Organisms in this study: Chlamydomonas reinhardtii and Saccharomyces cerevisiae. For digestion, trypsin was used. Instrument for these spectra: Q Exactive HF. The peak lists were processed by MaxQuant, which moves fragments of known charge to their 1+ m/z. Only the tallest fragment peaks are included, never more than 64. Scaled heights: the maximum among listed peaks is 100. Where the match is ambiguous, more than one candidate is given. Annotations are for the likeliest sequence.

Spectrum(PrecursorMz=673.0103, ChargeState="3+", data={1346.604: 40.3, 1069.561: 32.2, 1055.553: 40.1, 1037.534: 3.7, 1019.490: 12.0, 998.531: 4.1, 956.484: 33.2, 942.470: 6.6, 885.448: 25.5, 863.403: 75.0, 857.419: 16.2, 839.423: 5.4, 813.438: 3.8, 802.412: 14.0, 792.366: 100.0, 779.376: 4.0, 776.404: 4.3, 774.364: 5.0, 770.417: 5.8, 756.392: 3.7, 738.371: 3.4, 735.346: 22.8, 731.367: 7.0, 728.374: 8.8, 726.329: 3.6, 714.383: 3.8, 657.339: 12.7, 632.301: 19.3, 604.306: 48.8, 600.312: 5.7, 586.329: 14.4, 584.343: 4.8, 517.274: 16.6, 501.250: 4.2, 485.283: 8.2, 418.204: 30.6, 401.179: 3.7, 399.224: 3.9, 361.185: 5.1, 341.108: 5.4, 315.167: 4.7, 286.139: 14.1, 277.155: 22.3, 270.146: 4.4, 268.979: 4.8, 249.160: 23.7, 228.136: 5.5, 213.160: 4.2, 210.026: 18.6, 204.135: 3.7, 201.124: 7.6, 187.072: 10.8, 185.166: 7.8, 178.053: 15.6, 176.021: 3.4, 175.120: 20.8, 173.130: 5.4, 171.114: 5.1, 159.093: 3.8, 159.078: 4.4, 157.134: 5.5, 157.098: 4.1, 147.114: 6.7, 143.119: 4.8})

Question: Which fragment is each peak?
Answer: 175.120 (y_1), 361.185 (y_3), 418.204 (y_4), 517.274 (y_5), 604.306 (y_6), 735.346 (y_7), 792.366 (y_8), 863.403 (y_9), 1019.490 (y_11), 187.072 (b_2), 286.139 (b_3), 399.224 (b_4), 584.343 (b_6), 770.417 (b_7), 885.448 (b_8), 998.531 (b_9), 1055.553 (b_10), 401.179 (y_4-NH3), 774.364 (y_8-H2O), 501.250 (y_11-H2O 2+), 1037.534 (b_10-H2O), 159.078 (a_2), 143.119 (int IG-CO), 157.098 (int GV), 171.114 (int IG), 185.166 (int VI-CO), 213.160 (int VI), 228.136 (int GVA), 159.093 (immonium W)

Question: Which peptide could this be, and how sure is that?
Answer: GEVIKGWDIGVAGMSVGGER (high)

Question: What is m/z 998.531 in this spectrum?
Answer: m/z 998.531 is due to b_9, that is, the first 9 residues (GEVIKGWDI), charge 1+.

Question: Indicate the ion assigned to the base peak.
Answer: m/z 792.366 represents y_8, namely the last 8 residues (GMSVGGER), charge 1+.

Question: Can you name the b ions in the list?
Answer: b2, b3, b4, b6, b7, b8, b9 and b10.